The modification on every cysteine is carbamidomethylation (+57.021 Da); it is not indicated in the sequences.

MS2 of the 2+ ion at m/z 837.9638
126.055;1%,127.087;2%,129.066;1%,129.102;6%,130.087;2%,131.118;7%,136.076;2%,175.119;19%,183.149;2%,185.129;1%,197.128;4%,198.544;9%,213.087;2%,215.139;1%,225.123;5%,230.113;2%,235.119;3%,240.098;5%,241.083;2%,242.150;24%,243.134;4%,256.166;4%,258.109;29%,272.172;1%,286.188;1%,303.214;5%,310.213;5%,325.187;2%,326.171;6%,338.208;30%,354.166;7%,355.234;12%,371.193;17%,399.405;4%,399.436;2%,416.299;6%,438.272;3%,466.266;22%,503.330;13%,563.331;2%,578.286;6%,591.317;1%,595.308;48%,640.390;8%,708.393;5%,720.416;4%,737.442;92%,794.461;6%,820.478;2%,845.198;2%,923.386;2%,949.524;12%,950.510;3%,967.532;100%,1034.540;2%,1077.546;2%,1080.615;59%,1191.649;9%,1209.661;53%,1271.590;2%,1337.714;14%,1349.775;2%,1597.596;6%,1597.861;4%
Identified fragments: y8 (967.532), y6 (737.442), y9 (1080.615), y10 (1209.661), b5 (595.308), b3 (338.208), int QE (258.109), int LQ (242.150), b4 (466.266), y1 (175.119), int LQE (371.193), y11 (1337.714), y4 (503.330), int LLQ (355.234), y8-H2O (949.524), y10-H2O (1191.649), y5 (640.390), y3 (416.299), b5-NH3 (578.286), y2 (303.214), b6 (708.393), b2 (225.123), int QE-H2O (240.098), a3 (310.213), a2 (197.128), y6-NH3 (720.416), int EI (243.134), a4 (438.272), int PH (235.119), y8-NH3 (950.510), int PHSLK (563.331), y7-H2O (820.478), int QE-CO (230.113), int EI-CO (215.139), y2-NH3 (286.188)
Best hit: (pyro)-QLLQEIETPHSLKR - confident
Precursor error: +1.8 ppm | Measured neutral mass: 1673.913 Da | Order not fixed by the main ion series: Q1-L2, E7-T8

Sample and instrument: The sample derives from Schistosoma mansoni. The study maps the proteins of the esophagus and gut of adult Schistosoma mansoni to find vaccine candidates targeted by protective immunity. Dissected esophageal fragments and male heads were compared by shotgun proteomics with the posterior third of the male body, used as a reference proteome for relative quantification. Adult worms perfused from mice at 45 days, fixed in RNAlater, microdissected; sonicated, RapiGest denaturation, reduction/alkylation, trypsin digestion; nano-LC-MS/MS DDA on Q Exactive HF, Orbitrap Fusion (CID/HCD) or Q Exactive (geLC). Recorded for this sample: material: esophageal fragment; time: adult, 45 days after mouse infection. The enzyme used for digestion was trypsin.